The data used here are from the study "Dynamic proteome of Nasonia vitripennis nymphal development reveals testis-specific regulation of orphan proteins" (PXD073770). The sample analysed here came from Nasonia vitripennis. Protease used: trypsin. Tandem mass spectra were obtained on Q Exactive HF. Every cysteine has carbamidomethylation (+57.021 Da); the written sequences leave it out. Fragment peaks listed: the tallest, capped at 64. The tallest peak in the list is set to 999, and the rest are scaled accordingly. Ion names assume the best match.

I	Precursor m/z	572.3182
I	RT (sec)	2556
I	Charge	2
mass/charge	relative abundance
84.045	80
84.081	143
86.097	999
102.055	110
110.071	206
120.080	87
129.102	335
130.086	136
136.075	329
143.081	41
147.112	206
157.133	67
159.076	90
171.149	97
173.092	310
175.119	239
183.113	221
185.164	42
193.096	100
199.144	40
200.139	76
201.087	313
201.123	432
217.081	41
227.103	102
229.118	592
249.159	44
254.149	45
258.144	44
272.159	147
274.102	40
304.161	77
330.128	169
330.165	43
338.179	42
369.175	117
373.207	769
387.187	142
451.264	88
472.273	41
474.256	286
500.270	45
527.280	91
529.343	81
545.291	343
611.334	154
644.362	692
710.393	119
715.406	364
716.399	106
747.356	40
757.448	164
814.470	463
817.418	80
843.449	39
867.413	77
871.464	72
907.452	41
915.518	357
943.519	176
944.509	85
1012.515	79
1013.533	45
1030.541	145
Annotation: 84.045: imm E-H2O | 84.081: imm K-NH3 | 86.097: imm L/I | 102.055: imm E | 129.102: y1-H2O+ | 130.086: y1-NH3+ | 147.112: y1+ | 159.076: int TG | 173.092: int AT | 201.123: a2+ | 217.081: int DT | 227.103: int PE | 229.118: b2+ | 254.149: int TGL-H2O | 258.144: y2-H2O+ | 272.159: int TGL | 274.102: int DTG | 330.165: b3+ | 369.175: b4-H2O+ | 373.207: y3+ | 387.187: b4+ | 472.273: a5+ | 474.256: y4+ | 500.270: b5+ | 527.280: y5-H2O+ | 545.291: y5+ | 644.362: y6+ | 757.448: y7+ | 814.470: y8+ | 915.518: y9+ | 1030.541: y10+
Top candidate: LDTGLVATPEK
Estimated confidence: near certain
Other possibilities: n/a
Modified residues: none
Calculated mass: 1142.6183 Da
Explained intensity: 66%
Cleavages seen: 9 of 10
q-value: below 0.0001
Protein match: Apolipophorins (100120378, A0A7M7G5E8)
Residues: 1387-1397
Precursor neutral mass: 1142.622 Da
Residues whose order the peaks leave open: P9-E10